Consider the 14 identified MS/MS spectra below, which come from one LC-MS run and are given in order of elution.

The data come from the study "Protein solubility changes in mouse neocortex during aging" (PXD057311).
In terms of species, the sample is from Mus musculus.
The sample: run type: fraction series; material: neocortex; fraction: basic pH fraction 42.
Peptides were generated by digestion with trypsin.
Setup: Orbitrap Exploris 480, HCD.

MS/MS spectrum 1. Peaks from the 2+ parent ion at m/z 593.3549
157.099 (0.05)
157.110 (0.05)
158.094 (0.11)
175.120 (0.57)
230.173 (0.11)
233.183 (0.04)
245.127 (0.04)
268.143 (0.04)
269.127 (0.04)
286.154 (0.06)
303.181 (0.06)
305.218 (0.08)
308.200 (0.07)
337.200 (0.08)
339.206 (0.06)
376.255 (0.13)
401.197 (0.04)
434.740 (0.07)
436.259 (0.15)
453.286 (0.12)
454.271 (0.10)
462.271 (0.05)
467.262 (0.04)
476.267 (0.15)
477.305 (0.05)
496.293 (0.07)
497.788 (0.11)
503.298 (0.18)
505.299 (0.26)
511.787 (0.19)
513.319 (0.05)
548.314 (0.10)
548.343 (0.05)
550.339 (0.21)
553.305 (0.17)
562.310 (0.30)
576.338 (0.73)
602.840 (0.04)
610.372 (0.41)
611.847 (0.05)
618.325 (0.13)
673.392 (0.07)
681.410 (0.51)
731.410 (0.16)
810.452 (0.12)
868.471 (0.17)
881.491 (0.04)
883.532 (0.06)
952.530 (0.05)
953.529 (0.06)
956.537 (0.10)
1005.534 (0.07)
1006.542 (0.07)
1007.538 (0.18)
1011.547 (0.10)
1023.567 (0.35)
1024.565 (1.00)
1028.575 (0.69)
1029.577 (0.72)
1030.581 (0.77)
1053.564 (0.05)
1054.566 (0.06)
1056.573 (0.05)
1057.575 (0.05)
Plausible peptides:
- (tmtpro)-AEAPPLQR [very strong]
Elemental formula: C46[13C]7H89N13[15N]2O15 | Residues whose order the peaks leave open: P5-L6
Annotation:
157.11 y1-H2O
158.09 y1-NH3
175.12 y1
286.15 y2-NH3
303.18 y2
305.22 whole tag
308.20 int. PPL
339.21 int. PLQ
376.26 b1
436.26 int. PPLQ
477.31 a2
496.29 y4-NH3
505.30 b2
513.32 y4
548.34 a3
576.34 b3
610.37 y5
673.39 b4
681.41 y6
810.45 y7
883.53 b6

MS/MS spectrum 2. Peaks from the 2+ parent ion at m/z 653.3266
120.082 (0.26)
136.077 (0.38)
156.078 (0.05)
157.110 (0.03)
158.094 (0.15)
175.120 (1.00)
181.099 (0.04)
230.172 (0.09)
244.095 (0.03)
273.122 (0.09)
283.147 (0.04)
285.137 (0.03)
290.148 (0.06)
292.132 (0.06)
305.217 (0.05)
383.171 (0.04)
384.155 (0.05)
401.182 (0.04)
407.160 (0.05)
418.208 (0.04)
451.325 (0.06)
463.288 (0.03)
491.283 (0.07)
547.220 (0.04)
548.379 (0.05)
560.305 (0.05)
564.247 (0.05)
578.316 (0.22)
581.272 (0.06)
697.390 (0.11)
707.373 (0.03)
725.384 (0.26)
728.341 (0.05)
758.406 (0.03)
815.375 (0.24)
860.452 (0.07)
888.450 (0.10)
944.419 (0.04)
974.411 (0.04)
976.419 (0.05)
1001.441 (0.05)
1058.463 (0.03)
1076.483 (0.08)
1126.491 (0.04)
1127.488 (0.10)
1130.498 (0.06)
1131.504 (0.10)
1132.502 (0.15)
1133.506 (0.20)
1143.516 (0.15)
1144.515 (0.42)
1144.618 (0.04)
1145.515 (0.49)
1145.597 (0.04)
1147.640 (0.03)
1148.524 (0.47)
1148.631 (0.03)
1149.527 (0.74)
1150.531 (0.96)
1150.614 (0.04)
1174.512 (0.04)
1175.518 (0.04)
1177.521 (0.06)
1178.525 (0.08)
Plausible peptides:
- (tmtpro)-GESFYQDR [very strong]
Elemental formula: C51[13C]7H85N13[15N]2O19 | Residues whose order the peaks leave open: none
Annotation:
120.08 F immonium
136.08 Y immonium
157.11 y1-H2O
158.09 y1-NH3
175.12 y1
273.12 y2-NH3
290.15 y2
305.22 whole tag
401.18 y3-NH3
407.16 int. YQD
418.21 y3
463.29 a2
491.28 b2
560.31 b3-H2O
564.25 y4-NH3
578.32 b3
581.27 y4
697.39 a4
707.37 b4-H2O
725.38 b4
728.34 y5
815.38 y6
860.45 a5
888.45 b5
944.42 y7

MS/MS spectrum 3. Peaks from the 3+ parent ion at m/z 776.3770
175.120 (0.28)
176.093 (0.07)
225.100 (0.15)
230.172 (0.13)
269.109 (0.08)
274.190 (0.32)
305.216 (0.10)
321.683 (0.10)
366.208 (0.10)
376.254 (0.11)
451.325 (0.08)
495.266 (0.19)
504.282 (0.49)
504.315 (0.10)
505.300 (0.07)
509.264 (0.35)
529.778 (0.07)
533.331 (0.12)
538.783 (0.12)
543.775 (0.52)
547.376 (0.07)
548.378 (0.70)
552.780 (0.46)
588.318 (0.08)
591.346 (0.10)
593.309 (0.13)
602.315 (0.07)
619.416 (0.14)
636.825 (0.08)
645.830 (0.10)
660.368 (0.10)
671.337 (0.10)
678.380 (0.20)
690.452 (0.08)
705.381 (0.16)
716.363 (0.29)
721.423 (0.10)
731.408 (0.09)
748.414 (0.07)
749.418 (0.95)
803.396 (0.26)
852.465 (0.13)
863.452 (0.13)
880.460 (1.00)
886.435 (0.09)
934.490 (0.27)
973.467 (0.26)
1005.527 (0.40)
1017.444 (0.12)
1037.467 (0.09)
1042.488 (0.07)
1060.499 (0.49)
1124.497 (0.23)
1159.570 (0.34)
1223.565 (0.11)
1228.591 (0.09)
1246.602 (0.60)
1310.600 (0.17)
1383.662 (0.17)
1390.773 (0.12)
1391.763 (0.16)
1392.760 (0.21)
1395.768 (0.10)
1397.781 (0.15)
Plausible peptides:
- (tmtpro)-AQSSAMHSVSSM(ox)SPDTEVR [very strong]
Elemental formula: C87[13C]7H156N26[15N]2O36S2 | Residues whose order the peaks leave open: S11-M12, P14-D15, T16-E17
Annotation:
175.12 y1
225.10 int. HS
269.11 int. MH
274.19 y2
305.22 whole tag
376.25 b1
504.28 y4
504.32 b2
509.26 b7^2
543.78 b8-H2O^2
552.78 b8^2
591.35 b3
593.31 b9-H2O^2
602.32 b9^2
636.83 b10-H2O^2
645.83 b10^2
660.37 b4-H2O
678.38 b4
716.36 y6
721.42 a5
731.41 b5-H2O
749.42 b5
803.40 y7
852.47 a6
880.46 b6
886.44 y8-CH4SO
973.47 y9-CH4SO
1037.47 y9
1060.50 y10-CH4SO
1124.50 y10
1159.57 y11-CH4SO
1223.57 y11
1246.60 y12-CH4SO
1310.60 y12
1383.66 y13-CH4SO

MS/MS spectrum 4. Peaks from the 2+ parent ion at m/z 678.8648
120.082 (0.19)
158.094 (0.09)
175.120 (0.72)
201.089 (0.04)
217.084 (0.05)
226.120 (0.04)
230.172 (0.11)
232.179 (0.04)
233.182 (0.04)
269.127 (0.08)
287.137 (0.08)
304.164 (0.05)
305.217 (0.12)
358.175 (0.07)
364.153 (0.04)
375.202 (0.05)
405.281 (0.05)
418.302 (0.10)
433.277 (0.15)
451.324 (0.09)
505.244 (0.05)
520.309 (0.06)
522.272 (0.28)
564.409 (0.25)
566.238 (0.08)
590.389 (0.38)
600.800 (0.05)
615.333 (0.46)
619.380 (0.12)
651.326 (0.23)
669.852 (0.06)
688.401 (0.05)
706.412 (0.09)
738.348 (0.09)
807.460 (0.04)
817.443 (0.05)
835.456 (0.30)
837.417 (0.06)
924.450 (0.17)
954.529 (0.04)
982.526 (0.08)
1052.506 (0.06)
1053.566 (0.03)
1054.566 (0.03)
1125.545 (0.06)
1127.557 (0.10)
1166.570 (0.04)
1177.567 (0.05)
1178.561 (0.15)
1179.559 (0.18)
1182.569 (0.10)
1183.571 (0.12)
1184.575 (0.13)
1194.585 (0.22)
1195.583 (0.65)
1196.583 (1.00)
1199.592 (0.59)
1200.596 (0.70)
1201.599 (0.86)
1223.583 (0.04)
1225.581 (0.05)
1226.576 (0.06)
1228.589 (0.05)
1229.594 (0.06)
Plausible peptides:
- (tmtpro)-QSVSEFAER [very strong]
Elemental formula: C52[13C]7H94N14[15N]2O20 | Residues whose order the peaks leave open: none
Annotation:
120.08 F immonium
158.09 y1-NH3
175.12 y1
287.14 y2-NH3
304.16 y2
305.22 whole tag
358.18 y3-NH3
364.15 int. SEF
375.20 y3
405.28 a1
433.28 b1
505.24 y4-NH3
520.31 b2
522.27 y4
619.38 b3
669.85 parent-H2O^2
688.40 b4-H2O
706.41 b4
738.35 y6
807.46 a5
817.44 b5-H2O
835.46 b5
837.42 y7
924.45 y8
954.53 a6
982.53 b6
1053.57 b7
1054.57 b7 M+1

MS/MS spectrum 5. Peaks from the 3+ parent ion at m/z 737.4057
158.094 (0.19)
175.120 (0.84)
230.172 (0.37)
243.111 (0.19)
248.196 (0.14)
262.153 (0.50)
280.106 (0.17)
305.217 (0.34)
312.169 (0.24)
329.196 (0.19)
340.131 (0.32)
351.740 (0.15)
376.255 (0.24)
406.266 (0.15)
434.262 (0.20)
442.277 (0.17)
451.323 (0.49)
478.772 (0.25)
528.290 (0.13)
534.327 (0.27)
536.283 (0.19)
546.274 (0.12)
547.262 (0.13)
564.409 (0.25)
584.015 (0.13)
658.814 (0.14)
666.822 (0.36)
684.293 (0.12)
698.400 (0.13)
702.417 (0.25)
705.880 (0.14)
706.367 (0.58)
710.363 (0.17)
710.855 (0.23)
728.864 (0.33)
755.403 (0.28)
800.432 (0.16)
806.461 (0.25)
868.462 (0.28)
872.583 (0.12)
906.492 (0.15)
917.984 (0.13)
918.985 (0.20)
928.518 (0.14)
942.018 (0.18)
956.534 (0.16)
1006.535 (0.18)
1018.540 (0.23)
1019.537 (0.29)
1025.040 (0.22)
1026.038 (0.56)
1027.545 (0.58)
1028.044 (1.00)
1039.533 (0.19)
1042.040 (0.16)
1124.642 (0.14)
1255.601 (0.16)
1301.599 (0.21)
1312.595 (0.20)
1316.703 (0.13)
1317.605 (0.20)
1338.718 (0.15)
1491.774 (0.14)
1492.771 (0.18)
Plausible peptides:
- (tmtpro)-ATGPAPGPSVDRETVAAPGR [strong]
Elemental formula: C88[13C]7H157N27[15N]2O31 | Residues whose order the peaks leave open: T2-G3, P4-A5, G7-V10, E13-A17, P18-G19
Annotation:
158.09 y1-NH3
175.12 y1
305.22 whole tag
312.17 y3-NH3
329.20 y3
376.26 b1
478.77 y9^2
534.33 b3
536.28 y10^2
702.42 b5
706.37 y14^2
800.43 y8
917.98 y19^2
956.53 y9
1018.54 b19^2
1491.77 y15-NH3
1492.77 y15-NH3 M+1

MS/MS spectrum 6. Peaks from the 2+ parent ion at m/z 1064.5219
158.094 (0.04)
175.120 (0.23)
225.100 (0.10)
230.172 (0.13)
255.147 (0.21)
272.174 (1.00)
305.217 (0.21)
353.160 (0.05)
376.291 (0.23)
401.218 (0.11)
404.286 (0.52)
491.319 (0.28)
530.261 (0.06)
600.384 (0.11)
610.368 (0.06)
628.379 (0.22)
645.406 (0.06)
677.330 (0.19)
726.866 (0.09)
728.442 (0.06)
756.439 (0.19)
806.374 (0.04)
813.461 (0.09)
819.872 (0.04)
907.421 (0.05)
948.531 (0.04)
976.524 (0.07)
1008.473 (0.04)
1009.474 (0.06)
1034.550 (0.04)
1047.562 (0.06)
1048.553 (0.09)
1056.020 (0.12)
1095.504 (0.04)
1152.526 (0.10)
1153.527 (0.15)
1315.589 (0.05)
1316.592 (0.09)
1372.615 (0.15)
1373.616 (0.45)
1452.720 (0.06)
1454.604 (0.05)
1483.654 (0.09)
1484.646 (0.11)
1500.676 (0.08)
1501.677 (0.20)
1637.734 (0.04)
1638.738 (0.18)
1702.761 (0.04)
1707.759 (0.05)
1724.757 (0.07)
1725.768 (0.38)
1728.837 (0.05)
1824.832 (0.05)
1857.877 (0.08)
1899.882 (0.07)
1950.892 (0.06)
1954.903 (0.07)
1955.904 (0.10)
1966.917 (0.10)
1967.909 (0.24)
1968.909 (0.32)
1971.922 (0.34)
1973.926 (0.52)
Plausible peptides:
- (tmtpro)-VSHQGYGSTTEFEEPR [strong]
Elemental formula: C86[13C]7H139N23[15N]2O32 | Residues whose order the peaks leave open: none
Annotation:
158.09 y1-NH3
175.12 y1
225.10 int. SH
255.15 y2-NH3
272.17 y2
305.22 whole tag
353.16 int. SHQ
376.29 a1
401.22 y3
404.29 b1
491.32 b2
530.26 y4
600.38 a3
610.37 b3-H2O
628.38 b3
677.33 y5
728.44 a4
756.44 b4
806.37 y6
813.46 b5
907.42 y7
948.53 a6
976.52 b6
1008.47 y8
1056.02 parent-NH3^2
1095.50 y9
1152.53 y10
1315.59 y11
1372.62 y12
1483.65 y13-NH3
1484.65 y13-NH3 M+1
1500.68 y13
1637.73 y14
1724.76 y15

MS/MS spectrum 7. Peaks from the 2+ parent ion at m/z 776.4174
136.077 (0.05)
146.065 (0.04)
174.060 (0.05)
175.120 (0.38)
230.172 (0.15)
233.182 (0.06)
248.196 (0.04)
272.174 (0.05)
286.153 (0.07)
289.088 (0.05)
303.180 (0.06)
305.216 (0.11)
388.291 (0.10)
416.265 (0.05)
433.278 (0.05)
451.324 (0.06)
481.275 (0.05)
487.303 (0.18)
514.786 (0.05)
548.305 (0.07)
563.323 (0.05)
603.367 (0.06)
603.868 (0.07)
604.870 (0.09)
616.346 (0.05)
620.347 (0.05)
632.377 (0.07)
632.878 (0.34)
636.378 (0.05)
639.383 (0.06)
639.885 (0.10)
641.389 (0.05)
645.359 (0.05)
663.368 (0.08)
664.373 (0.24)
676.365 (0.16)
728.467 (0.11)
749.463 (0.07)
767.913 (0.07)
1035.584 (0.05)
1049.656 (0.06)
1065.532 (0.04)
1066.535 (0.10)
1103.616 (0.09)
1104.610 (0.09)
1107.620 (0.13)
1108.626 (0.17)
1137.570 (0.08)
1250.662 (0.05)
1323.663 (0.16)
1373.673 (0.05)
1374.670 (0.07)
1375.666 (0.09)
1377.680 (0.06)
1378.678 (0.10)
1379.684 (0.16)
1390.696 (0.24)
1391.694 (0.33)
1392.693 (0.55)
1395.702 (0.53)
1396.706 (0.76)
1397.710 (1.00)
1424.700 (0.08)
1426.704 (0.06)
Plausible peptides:
- (ac)-MDSQK(tmtpro)EALQR [strong]
Elemental formula: C58[13C]7H111N17[15N]2O22S | Residues whose order the peaks leave open: S3-K5
Annotation:
146.07 a1
174.06 b1
175.12 y1
286.15 y2-NH3
289.09 b2
303.18 y2
305.22 whole tag
416.27 y3
487.30 y4
616.35 y5
632.38 y8^2
1065.53 b6

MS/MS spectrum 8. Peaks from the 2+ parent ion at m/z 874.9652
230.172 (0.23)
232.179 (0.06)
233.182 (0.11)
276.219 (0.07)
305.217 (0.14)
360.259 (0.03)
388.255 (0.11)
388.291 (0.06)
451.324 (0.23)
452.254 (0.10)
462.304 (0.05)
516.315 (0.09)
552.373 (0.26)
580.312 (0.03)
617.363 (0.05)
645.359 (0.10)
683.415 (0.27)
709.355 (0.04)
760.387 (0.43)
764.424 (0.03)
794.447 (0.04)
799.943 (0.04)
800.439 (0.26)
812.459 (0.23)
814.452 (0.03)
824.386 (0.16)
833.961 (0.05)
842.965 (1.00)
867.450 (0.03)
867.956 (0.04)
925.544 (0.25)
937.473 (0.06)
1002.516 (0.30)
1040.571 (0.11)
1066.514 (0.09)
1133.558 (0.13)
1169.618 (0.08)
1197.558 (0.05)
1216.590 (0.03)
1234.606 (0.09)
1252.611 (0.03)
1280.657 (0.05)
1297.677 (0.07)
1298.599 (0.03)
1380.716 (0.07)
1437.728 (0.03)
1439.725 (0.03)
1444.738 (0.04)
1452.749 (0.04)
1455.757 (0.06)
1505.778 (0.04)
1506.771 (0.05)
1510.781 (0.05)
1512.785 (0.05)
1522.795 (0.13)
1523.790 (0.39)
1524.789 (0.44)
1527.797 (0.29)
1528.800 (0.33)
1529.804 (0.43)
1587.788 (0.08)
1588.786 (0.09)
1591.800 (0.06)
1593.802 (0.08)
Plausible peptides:
- (tmtpro)-M(ox)QEDIEMTK(tmtpro) [very strong]
Elemental formula: C61[13C]14H127N13[15N]4O25S2 | Residues whose order the peaks leave open: none
Annotation:
305.22 whole tag
451.32 y1
452.25 b1
516.32 b2-CH4SO
552.37 y2
580.31 b2
645.36 b3-CH4SO
683.42 y3
709.36 b3
760.39 b4-CH4SO
794.45 y4-H2O
812.46 y4
824.39 b4
842.97 parent-CH4SO^2
925.54 y5
937.47 b5
1002.52 b6-CH4SO
1040.57 y6
1066.51 b6
1133.56 b7-CH4SO
1169.62 y7
1197.56 b7
1234.61 b8-CH4SO
1280.66 y8-NH3
1297.68 y8
1298.60 b8

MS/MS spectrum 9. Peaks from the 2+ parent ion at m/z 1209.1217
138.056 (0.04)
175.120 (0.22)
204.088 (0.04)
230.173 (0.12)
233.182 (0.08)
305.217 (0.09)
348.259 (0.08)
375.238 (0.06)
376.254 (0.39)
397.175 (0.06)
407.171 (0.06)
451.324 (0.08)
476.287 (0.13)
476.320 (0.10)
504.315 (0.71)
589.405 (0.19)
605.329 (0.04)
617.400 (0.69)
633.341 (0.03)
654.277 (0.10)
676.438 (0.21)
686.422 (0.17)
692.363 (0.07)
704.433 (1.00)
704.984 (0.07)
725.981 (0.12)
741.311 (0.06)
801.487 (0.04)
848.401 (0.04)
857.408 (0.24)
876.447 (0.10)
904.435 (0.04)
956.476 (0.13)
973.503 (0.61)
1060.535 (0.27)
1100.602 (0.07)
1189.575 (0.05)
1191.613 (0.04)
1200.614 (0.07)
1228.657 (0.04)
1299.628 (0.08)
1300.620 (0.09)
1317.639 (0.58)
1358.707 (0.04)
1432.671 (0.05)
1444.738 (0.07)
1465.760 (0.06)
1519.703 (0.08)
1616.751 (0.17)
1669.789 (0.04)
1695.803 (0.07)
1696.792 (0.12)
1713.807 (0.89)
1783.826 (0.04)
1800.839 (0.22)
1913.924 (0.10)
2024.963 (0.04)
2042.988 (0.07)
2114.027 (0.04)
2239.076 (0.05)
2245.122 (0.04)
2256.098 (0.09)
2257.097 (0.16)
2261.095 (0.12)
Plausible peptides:
- (tmtpro)-AQLSPPSDQESPPSSETSIR [very strong]
Elemental formula: C95[13C]7H166N26[15N]2O39 | Residues whose order the peaks leave open: P13-S14, S18-I19
Annotation:
175.12 y1
305.22 whole tag
348.26 a1
375.24 y3
376.25 b1
397.18 int. PPSD
476.29 y4
476.32 a2
504.32 b2
589.41 a3
605.33 y5
617.40 b3
654.28 int. PPSDQE
676.44 a4
686.42 b4-H2O
692.36 y6
704.43 b4
801.49 b5
848.40 y16-H2O^2
857.41 y16^2
876.45 y8
956.48 y9-NH3
973.50 y9
1060.54 y10
1100.60 b8
1189.58 y11
1200.61 parent-NH3^2
1228.66 b9
1299.63 y12-H2O
1300.62 y12-NH3
1317.64 y12
1432.67 y13
1444.74 b11
1519.70 y14
1616.75 y15
1695.80 y16-H2O
1696.79 y16-NH3
1713.81 y16
1783.83 y17-NH3
1800.84 y17
1913.92 y18
2042.99 b17

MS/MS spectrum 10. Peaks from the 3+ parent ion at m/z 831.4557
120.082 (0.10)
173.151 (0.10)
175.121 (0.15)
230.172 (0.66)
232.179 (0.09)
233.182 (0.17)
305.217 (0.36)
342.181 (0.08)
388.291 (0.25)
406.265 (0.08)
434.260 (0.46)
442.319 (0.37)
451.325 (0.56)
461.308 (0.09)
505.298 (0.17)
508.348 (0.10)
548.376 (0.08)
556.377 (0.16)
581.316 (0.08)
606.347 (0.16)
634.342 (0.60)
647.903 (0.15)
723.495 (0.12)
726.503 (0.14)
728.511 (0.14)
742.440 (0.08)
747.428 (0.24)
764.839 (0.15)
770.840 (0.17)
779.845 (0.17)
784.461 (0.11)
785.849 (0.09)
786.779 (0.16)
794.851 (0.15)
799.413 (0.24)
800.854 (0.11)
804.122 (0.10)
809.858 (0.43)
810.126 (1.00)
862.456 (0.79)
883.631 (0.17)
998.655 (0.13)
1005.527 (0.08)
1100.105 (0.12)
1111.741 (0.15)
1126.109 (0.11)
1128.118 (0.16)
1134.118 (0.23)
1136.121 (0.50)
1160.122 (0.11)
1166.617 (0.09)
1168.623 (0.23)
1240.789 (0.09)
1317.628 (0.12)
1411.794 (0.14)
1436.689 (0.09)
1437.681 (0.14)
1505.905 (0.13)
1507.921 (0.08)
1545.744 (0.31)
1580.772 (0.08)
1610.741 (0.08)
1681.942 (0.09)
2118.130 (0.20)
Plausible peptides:
- (tmtpro)-EAELDM(ox)NEELDK(tmtpro)K(tmtpro) [very strong]
Elemental formula: C88[13C]21H181N19[15N]6O37S | Residues whose order the peaks leave open: N7-E8
Annotation:
305.22 whole tag
406.27 a1
434.26 b1
442.32 y2^2
451.33 y1
505.30 b2
556.38 y4^2
606.35 a3
634.34 b3
742.44 y7^2
747.43 b4
810.13 parent-CH4SO^3
862.46 b5
883.63 y2
998.66 y3
1111.74 y4
1240.79 y5
1317.63 b9-CH4SO
1545.74 b11-CH4SO
1681.94 y9-CH4SO

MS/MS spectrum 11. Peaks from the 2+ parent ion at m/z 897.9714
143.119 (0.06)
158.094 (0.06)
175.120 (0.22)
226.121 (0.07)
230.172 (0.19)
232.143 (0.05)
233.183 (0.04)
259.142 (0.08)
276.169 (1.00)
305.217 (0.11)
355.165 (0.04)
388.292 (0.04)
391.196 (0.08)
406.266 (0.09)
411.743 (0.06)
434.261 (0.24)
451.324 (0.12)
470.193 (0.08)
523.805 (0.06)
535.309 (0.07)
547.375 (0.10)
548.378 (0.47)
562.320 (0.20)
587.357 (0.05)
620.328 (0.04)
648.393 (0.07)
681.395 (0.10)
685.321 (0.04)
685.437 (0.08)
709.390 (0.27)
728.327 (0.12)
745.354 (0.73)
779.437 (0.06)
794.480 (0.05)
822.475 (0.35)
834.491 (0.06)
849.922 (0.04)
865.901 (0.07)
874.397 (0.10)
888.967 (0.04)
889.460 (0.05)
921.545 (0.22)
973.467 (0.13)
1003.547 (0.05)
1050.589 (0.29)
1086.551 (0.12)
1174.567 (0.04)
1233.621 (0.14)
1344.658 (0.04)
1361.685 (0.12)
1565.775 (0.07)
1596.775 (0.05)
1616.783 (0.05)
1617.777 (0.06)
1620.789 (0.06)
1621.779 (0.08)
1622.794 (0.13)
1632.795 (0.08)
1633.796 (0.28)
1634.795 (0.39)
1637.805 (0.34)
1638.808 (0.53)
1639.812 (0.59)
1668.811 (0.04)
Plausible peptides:
- (tmtpro)-EQFLVEPQEDTR [very strong]
Elemental formula: C72[13C]7H124N18[15N]2O27 | Residues whose order the peaks leave open: P7-E9
Annotation:
158.09 y1-NH3
175.12 y1
226.12 int. PQ
259.14 y2-NH3
276.17 y2
305.22 whole tag
355.17 int. EPQ
391.20 y3
406.27 a1
434.26 b1
470.19 int. PQED
562.32 b2
681.40 a3
709.39 b3
728.33 y6-NH3
745.35 y6
794.48 a4
822.48 b4
874.40 y7
888.97 parent-H2O^2
889.46 parent-NH3^2
921.55 b5
973.47 y8
1050.59 b6
1086.55 y9
1233.62 y10
1344.66 y11-NH3
1361.69 y11

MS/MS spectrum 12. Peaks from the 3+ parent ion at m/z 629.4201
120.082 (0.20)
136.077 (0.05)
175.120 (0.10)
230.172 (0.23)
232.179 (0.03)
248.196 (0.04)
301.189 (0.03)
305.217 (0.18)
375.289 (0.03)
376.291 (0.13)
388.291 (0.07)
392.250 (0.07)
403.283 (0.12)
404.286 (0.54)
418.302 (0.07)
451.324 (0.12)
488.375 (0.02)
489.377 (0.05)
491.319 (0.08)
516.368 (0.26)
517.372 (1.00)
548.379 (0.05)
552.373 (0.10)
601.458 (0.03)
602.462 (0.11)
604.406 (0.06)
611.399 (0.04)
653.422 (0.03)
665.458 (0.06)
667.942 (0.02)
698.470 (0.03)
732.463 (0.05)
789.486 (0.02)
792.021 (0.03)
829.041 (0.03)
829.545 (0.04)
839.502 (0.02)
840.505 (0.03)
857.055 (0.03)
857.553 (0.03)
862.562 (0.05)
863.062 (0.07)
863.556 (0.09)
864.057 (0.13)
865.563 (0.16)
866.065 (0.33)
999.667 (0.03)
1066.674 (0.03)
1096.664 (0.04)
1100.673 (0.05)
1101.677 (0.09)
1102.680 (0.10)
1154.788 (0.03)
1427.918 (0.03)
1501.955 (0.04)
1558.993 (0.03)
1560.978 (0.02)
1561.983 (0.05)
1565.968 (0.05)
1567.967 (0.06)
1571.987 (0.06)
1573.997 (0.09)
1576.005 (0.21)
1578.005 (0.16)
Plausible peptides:
- (tmtpro)-SVLQGK(tmtpro)LTK(tmtpro) [strong]
Elemental formula: C67[13C]21H155N15[15N]6O22 | Residues whose order the peaks leave open: none
Annotation:
305.22 whole tag
392.25 b1
451.32 y1
491.32 b2
552.37 y2
604.41 b3
611.40 b6^2
665.46 y3
667.94 b7^2
698.47 y7^2
732.46 b4
789.49 b5
1154.79 y5

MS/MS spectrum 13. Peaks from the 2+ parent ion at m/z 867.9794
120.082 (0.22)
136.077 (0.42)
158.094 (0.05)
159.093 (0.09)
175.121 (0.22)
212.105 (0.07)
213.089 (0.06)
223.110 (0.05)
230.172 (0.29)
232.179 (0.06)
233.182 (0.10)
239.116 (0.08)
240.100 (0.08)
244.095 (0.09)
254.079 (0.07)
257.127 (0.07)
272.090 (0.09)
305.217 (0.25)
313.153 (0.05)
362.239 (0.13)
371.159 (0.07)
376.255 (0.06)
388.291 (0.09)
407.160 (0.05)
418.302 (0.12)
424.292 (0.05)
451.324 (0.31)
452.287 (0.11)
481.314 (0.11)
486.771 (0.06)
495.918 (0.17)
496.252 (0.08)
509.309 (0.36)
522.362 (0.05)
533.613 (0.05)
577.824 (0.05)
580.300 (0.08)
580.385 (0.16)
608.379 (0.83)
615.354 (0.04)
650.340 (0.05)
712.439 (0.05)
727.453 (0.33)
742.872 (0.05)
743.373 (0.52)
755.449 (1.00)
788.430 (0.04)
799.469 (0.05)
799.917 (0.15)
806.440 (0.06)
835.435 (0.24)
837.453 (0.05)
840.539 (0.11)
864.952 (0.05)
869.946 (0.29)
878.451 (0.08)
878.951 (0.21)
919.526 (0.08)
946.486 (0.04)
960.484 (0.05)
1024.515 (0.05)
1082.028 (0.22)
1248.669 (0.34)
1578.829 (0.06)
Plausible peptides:
- (tmtpro)-FYSSFSGGFK(tmtpro) [strong]
Elemental formula: C71[13C]14H121N13[15N]4O21 | Residues whose order the peaks leave open: S3-F5, G7-F9
Annotation:
120.08 F immonium
136.08 Y immonium
305.22 whole tag
424.29 a1
451.32 y1
452.29 b1
580.39 y2-H2O
615.35 b2
712.44 y4
799.47 y5

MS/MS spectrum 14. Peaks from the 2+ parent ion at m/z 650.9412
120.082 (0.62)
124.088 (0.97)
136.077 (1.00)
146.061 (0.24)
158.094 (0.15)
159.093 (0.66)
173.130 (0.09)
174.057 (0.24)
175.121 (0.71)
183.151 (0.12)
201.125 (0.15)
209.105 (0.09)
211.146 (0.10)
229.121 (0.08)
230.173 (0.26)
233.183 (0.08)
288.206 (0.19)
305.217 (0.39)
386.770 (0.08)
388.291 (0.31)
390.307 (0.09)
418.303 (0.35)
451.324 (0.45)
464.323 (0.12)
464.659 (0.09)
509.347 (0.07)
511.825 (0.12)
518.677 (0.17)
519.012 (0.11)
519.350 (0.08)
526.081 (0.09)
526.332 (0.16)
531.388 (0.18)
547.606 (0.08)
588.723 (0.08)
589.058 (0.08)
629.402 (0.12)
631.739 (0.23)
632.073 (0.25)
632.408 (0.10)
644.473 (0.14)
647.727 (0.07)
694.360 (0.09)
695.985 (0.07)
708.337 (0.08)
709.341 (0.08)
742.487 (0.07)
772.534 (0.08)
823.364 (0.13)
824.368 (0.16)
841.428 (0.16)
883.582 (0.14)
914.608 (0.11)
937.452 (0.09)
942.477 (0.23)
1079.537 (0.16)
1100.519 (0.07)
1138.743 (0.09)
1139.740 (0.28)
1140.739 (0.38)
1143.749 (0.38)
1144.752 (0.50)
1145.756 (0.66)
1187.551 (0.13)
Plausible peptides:
- (tmtpro)-LLIQAAIVR [strong]
Elemental formula: C54[13C]7H110N14[15N]2O14 | Residues whose order the peaks leave open: I7-V8
Annotation:
158.09 y1-NH3
175.12 y1
305.22 whole tag
390.31 a1
418.30 b1
531.39 b2
644.47 b3
772.53 b4
883.58 y8
914.61 b6